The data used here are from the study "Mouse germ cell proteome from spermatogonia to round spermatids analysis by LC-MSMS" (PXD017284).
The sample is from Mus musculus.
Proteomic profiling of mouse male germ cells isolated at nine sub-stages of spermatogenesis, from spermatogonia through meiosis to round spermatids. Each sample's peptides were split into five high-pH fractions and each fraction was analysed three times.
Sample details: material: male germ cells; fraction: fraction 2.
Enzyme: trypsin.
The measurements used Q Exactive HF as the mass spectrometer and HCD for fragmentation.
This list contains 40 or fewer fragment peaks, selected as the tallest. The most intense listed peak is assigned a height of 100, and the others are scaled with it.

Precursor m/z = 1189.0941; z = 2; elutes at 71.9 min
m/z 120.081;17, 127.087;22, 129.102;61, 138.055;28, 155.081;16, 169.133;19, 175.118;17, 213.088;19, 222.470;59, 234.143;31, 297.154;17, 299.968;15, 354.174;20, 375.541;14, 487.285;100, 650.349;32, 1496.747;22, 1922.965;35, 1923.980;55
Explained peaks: y(2) +SK (234.143), y(5) +GPV (487.285), y(6) +Y (650.349), y(13) (1496.747), y(17) (1922.965), b(2) +GP (155.081), b(4) +AQ (354.174), y(1)-18 (129.102), a(2) (127.087), internal-PAQ (297.154), immonium F (120.081), y(17) isotope (1923.980)
Putative peptide: GPAQTPESLFKEDDVLYGPVSK
Probability correct: 0.90
Modifications: none | Formula: C107H165N25O36 | Error: -4.7 ppm | Intensity explained: 71% | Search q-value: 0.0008 | Protein: Mitochondrial genome maintenance exonuclease 1 (Mgme1, Q9CXC3) | Protein positions: 61-82 | Neutral mass: 2376.174 Da